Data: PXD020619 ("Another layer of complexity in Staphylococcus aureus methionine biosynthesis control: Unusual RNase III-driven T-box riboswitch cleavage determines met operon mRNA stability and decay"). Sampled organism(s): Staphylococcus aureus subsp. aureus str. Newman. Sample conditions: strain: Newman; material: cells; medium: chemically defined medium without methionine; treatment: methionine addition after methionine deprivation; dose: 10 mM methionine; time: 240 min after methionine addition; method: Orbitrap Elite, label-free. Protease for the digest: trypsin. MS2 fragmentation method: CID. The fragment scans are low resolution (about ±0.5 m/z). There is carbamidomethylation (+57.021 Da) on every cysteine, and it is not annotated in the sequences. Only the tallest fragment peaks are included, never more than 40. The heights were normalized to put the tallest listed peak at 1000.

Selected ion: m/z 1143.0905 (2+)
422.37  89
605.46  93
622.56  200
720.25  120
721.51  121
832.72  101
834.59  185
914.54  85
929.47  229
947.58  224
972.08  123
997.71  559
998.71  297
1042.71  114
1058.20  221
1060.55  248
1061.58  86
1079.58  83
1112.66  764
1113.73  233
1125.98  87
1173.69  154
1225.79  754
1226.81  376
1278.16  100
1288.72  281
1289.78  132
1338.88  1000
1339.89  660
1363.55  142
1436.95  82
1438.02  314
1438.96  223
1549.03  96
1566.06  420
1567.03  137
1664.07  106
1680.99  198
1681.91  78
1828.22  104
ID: LGGDDFDQVIIDYLVAEFKK, 99%
Modifications: none
Precursor error: +1.6 ppm
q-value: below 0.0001
From protein: Chaperone protein DnaK (dnaK, A6QHC3)
Protein positions: 197-216
Organism: Staphylococcus aureus
Observed mass: 2284.166 Da
What each peak is: 422.37 -> y3, 605.46 -> b6 or y5-17, 622.56 -> y5, 720.25 -> b7, 721.51 -> y6, 834.59 -> y7, 914.54 -> y15^2+, 929.47 -> b9-18, 947.58 -> b9, 972.08 -> y16^2+, 997.71 -> y8, 998.71 -> y8 13C, 1042.71 -> b10-18, 1058.20 -> y18^2+, 1060.55 -> b10, 1061.58 -> b10 13C, 1112.66 -> y9, 1113.73 -> y9 13C, 1173.69 -> b11, 1225.79 -> y10, 1226.81 -> y10 13C, 1288.72 -> b12, 1289.78 -> b12 13C, 1338.88 -> y11, 1339.89 -> y11 13C, 1438.02 -> y12, 1438.96 -> y12 13C, 1549.03 -> y13-17, 1566.06 -> y13, 1567.03 -> y13 13C, 1664.07 -> b15 or y14-17, 1680.99 -> y14, 1681.91 -> y14 13C, 1828.22 -> y15